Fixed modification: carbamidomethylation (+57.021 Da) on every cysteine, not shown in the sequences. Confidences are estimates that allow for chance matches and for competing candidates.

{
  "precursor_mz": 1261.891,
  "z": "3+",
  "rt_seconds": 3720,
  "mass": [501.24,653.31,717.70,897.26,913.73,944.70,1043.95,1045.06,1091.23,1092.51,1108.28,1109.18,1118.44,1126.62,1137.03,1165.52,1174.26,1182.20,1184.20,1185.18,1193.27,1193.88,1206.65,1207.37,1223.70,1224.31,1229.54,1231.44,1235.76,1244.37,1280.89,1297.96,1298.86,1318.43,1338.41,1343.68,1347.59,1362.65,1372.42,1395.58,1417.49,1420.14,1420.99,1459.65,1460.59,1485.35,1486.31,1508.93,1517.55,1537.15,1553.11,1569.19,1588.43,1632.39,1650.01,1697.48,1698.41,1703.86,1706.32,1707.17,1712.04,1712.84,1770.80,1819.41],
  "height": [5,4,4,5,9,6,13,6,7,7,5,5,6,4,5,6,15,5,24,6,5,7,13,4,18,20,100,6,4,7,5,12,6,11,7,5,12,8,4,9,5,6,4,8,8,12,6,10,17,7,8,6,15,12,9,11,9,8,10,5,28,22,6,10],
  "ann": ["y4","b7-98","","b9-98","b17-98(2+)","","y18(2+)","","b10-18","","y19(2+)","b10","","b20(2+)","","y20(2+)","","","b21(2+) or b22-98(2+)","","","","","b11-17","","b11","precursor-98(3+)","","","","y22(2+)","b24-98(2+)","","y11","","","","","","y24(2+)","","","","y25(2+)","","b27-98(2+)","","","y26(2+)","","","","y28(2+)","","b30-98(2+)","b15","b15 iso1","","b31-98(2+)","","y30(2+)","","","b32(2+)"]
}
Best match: S(+79.97)PPCSAADENDTEDKPEAQEDVNIFNLSELLQK (highly likely); else SPPCS(+79.97)AADENDTEDKPEAQEDVNIFNLSELLQK (less likely)
Mods: phosphorylation on S1 | Elemental formula: C155H244N41O65PS | Monoisotopic mass: 3782.6506 Da | Residues whose order the peaks leave open: S1-P3, C4-S5, T12-E13, P16-E20, D21-V22, N23-E29, L30-Q32

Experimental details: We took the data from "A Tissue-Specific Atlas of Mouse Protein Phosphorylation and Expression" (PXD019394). In terms of species, the sample is from Mus musculus. Sample details: run type: fraction series; material: testis; extract: phosphopeptides, SCX-IMAC enrichment; fraction: 5. The protease used was trypsin. The instrument in this experiment was LTQ Orbitrap; ions were fragmented by CID. Low-resolution MS/MS; allow 0.5 m/z on fragment masses.